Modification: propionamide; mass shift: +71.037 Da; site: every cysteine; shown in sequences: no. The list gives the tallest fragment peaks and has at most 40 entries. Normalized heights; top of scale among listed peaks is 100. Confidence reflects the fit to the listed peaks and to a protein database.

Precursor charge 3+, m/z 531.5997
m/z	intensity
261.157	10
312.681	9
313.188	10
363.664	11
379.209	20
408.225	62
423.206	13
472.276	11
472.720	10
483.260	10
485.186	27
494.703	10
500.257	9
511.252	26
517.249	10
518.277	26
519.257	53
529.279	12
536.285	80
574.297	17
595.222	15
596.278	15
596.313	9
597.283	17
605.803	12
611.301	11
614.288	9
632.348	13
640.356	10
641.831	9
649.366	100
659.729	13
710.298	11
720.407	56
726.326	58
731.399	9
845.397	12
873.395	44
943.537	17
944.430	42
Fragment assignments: y2 at 261.157, y3 at 408.225, y4 at 536.285, y5 at 649.366, y6 at 720.407, b3 at 379.209, b5 at 611.301, b6 at 726.326, b6++ at 363.664, b7 at 873.395, b8 at 944.430, b8++ at 472.720, y4-H2O at 518.277, y4-NH3 at 519.257, y5-NH3 at 632.348, a7 at 845.397, AIQ internal at 313.188, HMTD internal at 485.186
Rank 1: LQHMTDFAIQFNK - firm
Chemical formula: C72H109N19O20S; Theoretical neutral mass: 1591.7817 Da; Mass error: -2.8 ppm; Intensity explained: 70%; Cleavages seen: 8 of 12; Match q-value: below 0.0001; From protein: AP-2 complex subunit beta (AP2B1, P63010); Protein positions: 747-759; Protein's organism: Homo sapiens; Measured neutral mass: 1591.777 Da; Order not shown by the fragments: L1-H3, M4-T5, N12-K13

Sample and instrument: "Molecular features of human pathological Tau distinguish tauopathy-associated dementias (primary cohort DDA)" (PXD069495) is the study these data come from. The sample was prepared from Homo sapiens. Conditions of this sample: material: cerebral cortex; clinical group: Alzheimer disease; extract: sarkosyl-insoluble fraction. Protein digestion was performed with trypsin. The data come from timsTOF Pro.